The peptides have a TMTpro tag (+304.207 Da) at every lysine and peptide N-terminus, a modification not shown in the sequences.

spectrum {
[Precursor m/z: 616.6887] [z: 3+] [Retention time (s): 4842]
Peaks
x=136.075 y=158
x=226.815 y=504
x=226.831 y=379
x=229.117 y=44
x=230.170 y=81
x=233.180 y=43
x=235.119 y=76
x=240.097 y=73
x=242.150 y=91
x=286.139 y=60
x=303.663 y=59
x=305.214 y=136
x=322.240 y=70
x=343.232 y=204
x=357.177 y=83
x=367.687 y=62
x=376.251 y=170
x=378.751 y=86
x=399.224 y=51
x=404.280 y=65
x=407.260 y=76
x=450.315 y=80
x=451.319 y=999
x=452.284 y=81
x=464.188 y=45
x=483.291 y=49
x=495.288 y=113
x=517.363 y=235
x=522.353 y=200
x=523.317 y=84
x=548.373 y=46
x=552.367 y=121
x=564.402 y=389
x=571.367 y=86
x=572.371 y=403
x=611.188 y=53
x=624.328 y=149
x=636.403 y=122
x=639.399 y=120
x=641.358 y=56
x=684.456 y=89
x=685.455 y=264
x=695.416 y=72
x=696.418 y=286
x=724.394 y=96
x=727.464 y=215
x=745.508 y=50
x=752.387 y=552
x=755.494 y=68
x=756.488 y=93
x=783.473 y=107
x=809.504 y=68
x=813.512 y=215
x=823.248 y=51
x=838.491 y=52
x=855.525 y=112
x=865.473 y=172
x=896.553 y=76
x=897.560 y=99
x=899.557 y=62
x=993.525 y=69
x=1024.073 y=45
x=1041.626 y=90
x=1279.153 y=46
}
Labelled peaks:
451.319	y1 +K
564.402	y2 +L
727.464	y3 +Y
855.525	y4 +Q
495.288	b1 +W[Trp->Kynurenin]
624.328	b2 +E
752.387	b3 +Q
865.473	b4 +I
993.525	b5 +Q
838.491	y4-NH3
724.394	a3
136.075	Imm-Y
305.214	intact tag
Candidate: W[Trp->Kynurenin]EQIQQYLK (confidence 90%)
Modifications: oxidation to kynurenine on W1
Theoretical neutral mass: 1847.0438 Da
Mass error: +0.2 ppm
Matched intensity: 35%
Backbone bonds with an ion: 8 of 8
Protein match: Uncharacterized protein (Bd2223, Q6ML03)
Position in protein: 351-359
Precursor neutral mass: 1847.044 Da
Stretches of unproven order: none

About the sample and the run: Enzymatic digestion was performed using trypsin. The spectra were recorded on Orbitrap Fusion Lumos.